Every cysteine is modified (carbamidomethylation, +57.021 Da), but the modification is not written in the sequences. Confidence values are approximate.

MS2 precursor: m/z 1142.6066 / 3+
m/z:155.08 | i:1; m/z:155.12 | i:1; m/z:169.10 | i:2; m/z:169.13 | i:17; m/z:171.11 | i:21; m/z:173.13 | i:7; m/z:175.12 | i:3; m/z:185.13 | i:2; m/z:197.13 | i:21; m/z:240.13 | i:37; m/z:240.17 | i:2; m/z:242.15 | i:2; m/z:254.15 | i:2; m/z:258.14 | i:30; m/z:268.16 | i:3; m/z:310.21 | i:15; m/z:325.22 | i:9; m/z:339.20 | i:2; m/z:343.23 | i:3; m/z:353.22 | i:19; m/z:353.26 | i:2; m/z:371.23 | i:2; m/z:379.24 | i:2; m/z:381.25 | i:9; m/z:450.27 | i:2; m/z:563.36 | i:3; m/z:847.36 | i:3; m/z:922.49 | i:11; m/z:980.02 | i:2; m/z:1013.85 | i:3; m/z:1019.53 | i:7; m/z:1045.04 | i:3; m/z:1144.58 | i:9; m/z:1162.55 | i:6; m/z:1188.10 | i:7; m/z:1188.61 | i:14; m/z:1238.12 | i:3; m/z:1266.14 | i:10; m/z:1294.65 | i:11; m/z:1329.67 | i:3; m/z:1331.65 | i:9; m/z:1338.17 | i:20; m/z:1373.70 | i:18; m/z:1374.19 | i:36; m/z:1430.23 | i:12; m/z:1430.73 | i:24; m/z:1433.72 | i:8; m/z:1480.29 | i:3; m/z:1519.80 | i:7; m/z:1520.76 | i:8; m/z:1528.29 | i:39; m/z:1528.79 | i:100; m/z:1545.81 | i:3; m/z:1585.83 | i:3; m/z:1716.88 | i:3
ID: AVSIPVIASGGVSSLEDLIALRDCGASLNGAISGR, good, 90%
Elemental formula: C145H249N43O50S
Mass error: -0.1 ppm
Matched intensity: 85%
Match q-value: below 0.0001
Source protein: 1-(5-phosphoribosyl)-5-[(5-phosphoribosylamino)methylideneamino] imidazole-4-carboxamide isomerase 1 (hisA1, Q5LU97)
Position in protein: 188-222
Neutral mass: 3424.798 Da
Order taken from the database: A1-V2, P5-V6, G11-V12, S14-E16, L18-D23, C24-G34
Identified fragments: int(PV-CO) at 169.13; b2 at 171.11; y1 at 175.12; int(IA) at 185.13; int(PV) at 197.13; b3-H2O at 240.13; int(GAI) at 242.15; b3 at 258.14; int(IPV) at 310.21; a4 at 343.23; b4-H2O at 353.22; b4 at 371.23; int(PVIA) at 381.25; b5-H2O at 450.27; y18 2+ at 922.49; y19 2+ at 980.02; y22 2+ at 1144.58; y12 at 1162.55; y23 2+ at 1188.10; y23 2+ isotope at 1188.61; y25 2+ at 1266.14; y26 2+ at 1294.65; y27-NH3 2+ at 1329.67; y27 2+ at 1338.17; y28 2+ at 1373.70; y28 2+ isotope at 1374.19; y29 2+ at 1430.23; y29 2+ isotope at 1430.73; y31-NH3 2+ at 1519.80; y31 2+ at 1528.29; y31 2+ isotope at 1528.79; b32-NH3 2+ at 1545.81

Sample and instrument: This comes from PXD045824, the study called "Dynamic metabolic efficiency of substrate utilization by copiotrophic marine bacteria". The study's record names Alteromonas macleodii and Ruegeria pomeroyi DSS-3. Recorded for this sample: strain: DSS-3; material: cells; medium: acetate. The proteins underwent trypsin digestion. Acquired on Orbitrap Fusion.